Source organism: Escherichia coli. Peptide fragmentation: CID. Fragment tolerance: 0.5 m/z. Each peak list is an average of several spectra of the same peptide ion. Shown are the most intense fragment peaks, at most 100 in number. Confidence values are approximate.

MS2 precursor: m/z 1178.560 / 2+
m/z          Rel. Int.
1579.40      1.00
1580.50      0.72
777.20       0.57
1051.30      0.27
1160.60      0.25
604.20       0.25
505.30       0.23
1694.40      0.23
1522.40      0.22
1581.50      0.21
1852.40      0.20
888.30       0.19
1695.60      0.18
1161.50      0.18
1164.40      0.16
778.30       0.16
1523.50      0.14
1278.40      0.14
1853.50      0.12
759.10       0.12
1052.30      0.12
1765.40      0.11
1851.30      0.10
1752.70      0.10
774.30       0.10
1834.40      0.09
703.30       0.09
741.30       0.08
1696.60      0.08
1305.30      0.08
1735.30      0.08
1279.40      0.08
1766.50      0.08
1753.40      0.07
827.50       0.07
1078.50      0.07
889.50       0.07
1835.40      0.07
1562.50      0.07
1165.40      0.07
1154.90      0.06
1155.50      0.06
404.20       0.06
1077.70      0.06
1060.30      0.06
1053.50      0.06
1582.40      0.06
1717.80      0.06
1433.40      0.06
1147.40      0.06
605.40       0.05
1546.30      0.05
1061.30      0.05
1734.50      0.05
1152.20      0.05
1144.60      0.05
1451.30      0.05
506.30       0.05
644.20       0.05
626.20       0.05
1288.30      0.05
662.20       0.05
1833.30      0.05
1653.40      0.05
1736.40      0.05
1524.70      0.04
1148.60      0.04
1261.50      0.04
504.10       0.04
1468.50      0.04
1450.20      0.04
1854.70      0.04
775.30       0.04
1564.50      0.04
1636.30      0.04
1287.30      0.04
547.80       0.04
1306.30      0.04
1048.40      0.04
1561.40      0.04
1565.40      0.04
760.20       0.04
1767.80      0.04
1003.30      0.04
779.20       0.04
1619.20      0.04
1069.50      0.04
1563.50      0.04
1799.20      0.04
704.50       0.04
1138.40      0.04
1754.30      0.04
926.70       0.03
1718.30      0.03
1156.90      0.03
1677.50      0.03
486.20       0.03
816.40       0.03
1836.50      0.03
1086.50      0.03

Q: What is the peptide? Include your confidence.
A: PSTSMSADGPFNLYNAVVTAADK - 0.99

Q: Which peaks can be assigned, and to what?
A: 1579.40 -> y15, 1580.50 -> y15 M+1, 777.20 -> b8, 1051.30 -> y10, 604.20 -> y6, 505.30 -> y5, 1694.40 -> y16, 1522.40 -> y14, 888.30 -> y9, 1695.60 -> y16 M+1, 1164.40 -> y11, 778.30 -> b8 M+1, 1523.50 -> y14 M+1, 1278.40 -> y12, 759.10 -> b8-H2O, 1052.30 -> y10 M+1, 1765.40 -> y17, 1752.70 -> b17, 774.30 -> y8, 703.30 -> y7, 1305.30 -> b13, 1279.40 -> y12 M+1, 1766.50 -> y17 M+1, 1562.50 -> y15-NH3, 1165.40 -> y11 M+1, 404.20 -> y4, 1060.30 -> b11-H2O, 1147.40 -> y11-NH3, 1734.50 -> b17-H2O, 506.30 -> y5 M+1, 644.20 -> b7-H2O, 1288.30 -> b13-NH3, 662.20 -> b7, 1653.40 -> b16, 1148.60 -> y11-NH3 M+1, 1261.50 -> y12-NH3, 504.10 -> b5, 1468.50 -> b14, 775.30 -> y8 M+1, 1564.50 -> b15-H2O, 1287.30 -> b13-H2O, 1306.30 -> b13 M+1, 760.20 -> b8-H2O M+1, 1563.50 -> y15-NH3 M+1

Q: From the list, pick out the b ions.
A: b5, b7, b8, b13, b14, b16 and b17.

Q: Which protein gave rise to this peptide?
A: L-asparaginase 2 (ansB, P00805), residues 139 to 161.